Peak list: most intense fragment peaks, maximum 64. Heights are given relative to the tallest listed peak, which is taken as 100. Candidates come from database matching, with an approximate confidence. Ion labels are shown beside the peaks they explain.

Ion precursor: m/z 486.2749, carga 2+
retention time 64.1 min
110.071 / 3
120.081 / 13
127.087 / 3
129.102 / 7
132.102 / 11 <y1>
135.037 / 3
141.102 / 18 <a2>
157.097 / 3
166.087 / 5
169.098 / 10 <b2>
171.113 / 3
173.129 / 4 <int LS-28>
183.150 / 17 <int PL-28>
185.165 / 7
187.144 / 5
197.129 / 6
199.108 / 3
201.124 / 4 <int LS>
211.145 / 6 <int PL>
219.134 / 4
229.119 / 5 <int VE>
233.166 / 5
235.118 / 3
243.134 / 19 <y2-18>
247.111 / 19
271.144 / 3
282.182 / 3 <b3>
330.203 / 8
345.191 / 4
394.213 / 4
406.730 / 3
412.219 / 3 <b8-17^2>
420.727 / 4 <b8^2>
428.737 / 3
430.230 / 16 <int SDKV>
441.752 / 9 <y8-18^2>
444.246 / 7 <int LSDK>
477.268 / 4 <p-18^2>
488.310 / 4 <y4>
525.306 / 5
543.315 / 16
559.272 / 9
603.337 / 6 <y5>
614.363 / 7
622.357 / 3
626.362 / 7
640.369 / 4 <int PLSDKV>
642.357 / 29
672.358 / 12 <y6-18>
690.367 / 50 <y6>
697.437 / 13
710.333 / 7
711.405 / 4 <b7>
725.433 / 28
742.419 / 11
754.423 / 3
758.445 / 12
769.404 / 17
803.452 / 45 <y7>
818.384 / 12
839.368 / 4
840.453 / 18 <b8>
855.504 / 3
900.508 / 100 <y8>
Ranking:
  APLSDKVEL [secure]
Chemical formula: C43H74N10O15 | Calculated monoisotopic mass: 970.5335 Da | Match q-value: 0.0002 | Taxon: Homo sapiens

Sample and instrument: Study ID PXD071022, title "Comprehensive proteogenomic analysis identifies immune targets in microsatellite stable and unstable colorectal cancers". The sample was prepared from Homo sapiens. The analysis was done without digesting the sample with a protease. Which instrument? Orbitrap Ascend.